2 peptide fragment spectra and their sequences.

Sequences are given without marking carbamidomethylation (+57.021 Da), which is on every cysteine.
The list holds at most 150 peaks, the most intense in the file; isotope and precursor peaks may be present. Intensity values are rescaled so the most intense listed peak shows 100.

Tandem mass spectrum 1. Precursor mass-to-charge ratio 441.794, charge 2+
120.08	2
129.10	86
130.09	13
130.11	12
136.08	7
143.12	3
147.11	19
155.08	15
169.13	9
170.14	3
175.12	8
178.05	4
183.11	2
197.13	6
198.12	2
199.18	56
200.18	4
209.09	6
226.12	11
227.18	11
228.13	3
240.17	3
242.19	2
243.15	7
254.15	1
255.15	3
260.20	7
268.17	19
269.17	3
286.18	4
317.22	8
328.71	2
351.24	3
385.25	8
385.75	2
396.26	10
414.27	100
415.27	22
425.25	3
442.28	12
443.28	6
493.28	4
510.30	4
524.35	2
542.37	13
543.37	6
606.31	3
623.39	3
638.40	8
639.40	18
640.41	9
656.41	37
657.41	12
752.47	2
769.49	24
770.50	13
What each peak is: [(129.10, "y1-18"), (130.09, "y1-17"), (130.11, "y1-18 iso1"), (147.11, "y1"), (155.08, "internal PG"), (199.18, "a2"), (200.18, "a2 iso1"), (227.18, "b2"), (228.13, "internal LN"), (242.19, "y2-18"), (243.15, "internal NK"), (260.20, "y2"), (268.17, "internal PGL"), (269.17, "internal PGL iso1"), (317.22, "y3"), (328.71, "y6^2+"), (385.25, "y7^2+"), (385.75, "y7^2+ iso1"), (396.26, "y4-18"), (414.27, "y4"), (415.27, "y4 iso1"), (542.37, "y5"), (543.37, "y5 iso1"), (623.39, "b6"), (656.41, "y6"), (657.41, "y6 iso1"), (752.47, "y7-17"), (769.49, "y7"), (770.50, "y7 iso1")]
Proposed sequence: ILNKPGLK
Assignment confidence: 0.99
Calculated monoisotopic mass: 881.5698 Da

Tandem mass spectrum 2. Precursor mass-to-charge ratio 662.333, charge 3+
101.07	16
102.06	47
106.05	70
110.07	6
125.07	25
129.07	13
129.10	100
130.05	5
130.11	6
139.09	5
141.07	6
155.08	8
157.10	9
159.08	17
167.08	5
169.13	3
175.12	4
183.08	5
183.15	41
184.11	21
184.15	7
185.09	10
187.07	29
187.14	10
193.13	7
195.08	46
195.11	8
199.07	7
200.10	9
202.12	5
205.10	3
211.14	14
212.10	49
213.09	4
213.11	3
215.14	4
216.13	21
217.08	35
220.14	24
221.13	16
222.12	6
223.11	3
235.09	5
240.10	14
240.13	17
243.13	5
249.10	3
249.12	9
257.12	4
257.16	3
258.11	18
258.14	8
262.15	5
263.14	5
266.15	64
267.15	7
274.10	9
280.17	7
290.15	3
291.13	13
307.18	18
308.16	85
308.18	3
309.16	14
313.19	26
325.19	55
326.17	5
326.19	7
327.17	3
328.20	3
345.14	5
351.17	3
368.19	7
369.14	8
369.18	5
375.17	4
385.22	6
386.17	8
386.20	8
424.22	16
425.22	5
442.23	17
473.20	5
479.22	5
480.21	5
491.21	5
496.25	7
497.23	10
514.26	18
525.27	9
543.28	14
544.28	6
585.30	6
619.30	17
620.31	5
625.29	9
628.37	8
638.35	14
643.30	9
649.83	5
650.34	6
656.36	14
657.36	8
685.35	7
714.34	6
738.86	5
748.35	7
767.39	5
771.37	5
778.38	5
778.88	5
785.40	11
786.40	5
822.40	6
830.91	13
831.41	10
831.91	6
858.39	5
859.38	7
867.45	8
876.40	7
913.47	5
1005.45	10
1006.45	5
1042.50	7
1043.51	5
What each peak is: [(101.07, "imm. Q"), (102.06, "imm. E"), (106.05, "y1"), (184.11, "a2"), (195.08, "b2-17"), (212.10, "b2"), (213.11, "b2 iso1"), (217.08, "y2-18"), (235.09, "y2"), (240.10, "internal AGE-18"), (257.12, "internal QAG"), (258.11, "internal AGE"), (274.10, "y3-18"), (307.18, "b3-18"), (308.16, "b3-17"), (308.18, "b3-18 iso1"), (309.16, "b3-17 iso1"), (313.19, "internal PSK"), (325.19, "b3"), (326.19, "b3 iso1"), (328.20, "internal KQA"), (345.14, "y4-18"), (368.19, "internal QEK-18"), (385.22, "internal KQAG"), (386.17, "internal QAGE"), (386.20, "internal QEK"), (442.23, "internal PSKE"), (473.20, "y5-18"), (491.21, "y5"), (514.26, "internal QEKQ"), (543.28, "internal PSKET"), (544.28, "internal PSKET iso1"), (619.30, "y6"), (620.31, "y6 iso1"), (656.36, "internal PSKETI"), (657.36, "internal PSKETI iso1"), (738.86, "y13^2+"), (748.35, "y7"), (822.40, "y15-17^2+"), (830.91, "y15^2+"), (831.41, "y15^2+ iso1"), (831.91, "y15^2+ iso2"), (858.39, "y8-18"), (859.38, "y8-17"), (867.45, "b8"), (876.40, "y8"), (1005.45, "y9"), (1006.45, "y9 iso1")]
Proposed sequence: NPLPSKETIEQEKQAGES
Assignment confidence: 0.99
Calculated monoisotopic mass: 1983.9749 Da

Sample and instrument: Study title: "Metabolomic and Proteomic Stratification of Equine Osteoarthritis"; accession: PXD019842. The sample comes from Equus caballus. Sample details: material: synovial fluid; extract: native (no depletion). enzyme=trypsin. MS instrument: Q Exactive.